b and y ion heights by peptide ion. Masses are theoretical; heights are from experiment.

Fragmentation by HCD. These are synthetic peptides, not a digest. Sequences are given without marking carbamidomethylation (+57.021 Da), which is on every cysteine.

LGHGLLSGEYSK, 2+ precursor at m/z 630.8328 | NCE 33
[147.113, 31] = y(1)
[171.113, 5] = b(2)
[234.145, 43] = y(2)
[308.172, 48] = b(3)
[365.193, 28] = b(4)
[368.211, 2] = b(8)^2
[397.208, 30] = y(3)
[478.277, 31] = b(5)
[526.251, 3] = y(4)
[545.780, 76] = y(10)^2
[574.291, 21] = y(11)^2
[583.272, 15] = y(5)
[591.361, 10] = b(6)
[670.304, 34] = y(6)
[678.393, 4] = b(7)
[735.415, 3] = b(8)
[783.388, 39] = y(7)
[864.457, 19] = b(9)
[896.472, 21] = y(8)
[953.494, 100] = y(9)
[1027.521, 8] = b(10)
[1090.553, 4] = y(10)

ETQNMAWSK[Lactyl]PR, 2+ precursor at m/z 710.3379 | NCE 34
[175.119, 36] = y(1)
[272.172, 48] = y(2)
[359.156, 6] = b(3)
[472.288, 21] = y(3)
[473.199, 4] = b(4)
[559.320, 65] = y(4)
[604.240, 6] = b(5)
[745.399, 95] = y(5)
[816.436, 100] = y(6)
[947.477, 42] = y(7)
[1061.520, 53] = y(8)
[1189.578, 17] = y(9)

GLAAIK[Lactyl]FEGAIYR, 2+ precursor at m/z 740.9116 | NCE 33
[171.113, 33] = b(2)
[175.119, 33] = y(1)
[242.150, 70] = b(3)
[313.187, 42] = b(4)
[338.182, 19] = y(2)
[426.271, 6] = b(5)
[480.263, 8] = b(9)^2
[579.325, 28] = y(5)
[655.859, 10] = y(11)^2
[708.367, 27] = y(6)
[855.436, 78] = y(7)
[1055.552, 100] = y(8)
[1168.636, 31] = y(9)
[1239.673, 19] = y(10)
[1310.710, 72] = y(11)

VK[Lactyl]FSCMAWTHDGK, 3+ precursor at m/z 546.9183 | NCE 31
[147.113, 30] = y(1)
[204.134, 65] = y(2)
[228.614, 4] = y(4)^2
[279.138, 4] = y(5)^2
[300.192, 77] = b(2)
[319.161, 40] = y(3)
[372.177, 16] = y(6)^2
[407.696, 4] = y(7)^2
[447.260, 39] = b(3)
[448.704, 2] = b(7)^2
[456.220, 55] = y(4)
[534.292, 16] = b(4)
[557.268, 92] = y(5)
[694.323, 2] = b(5)
[743.347, 100] = y(6)
[746.821, 4] = b(12)^2
[814.384, 75] = y(7)
[825.363, 1] = b(6)
[945.425, 29] = y(8)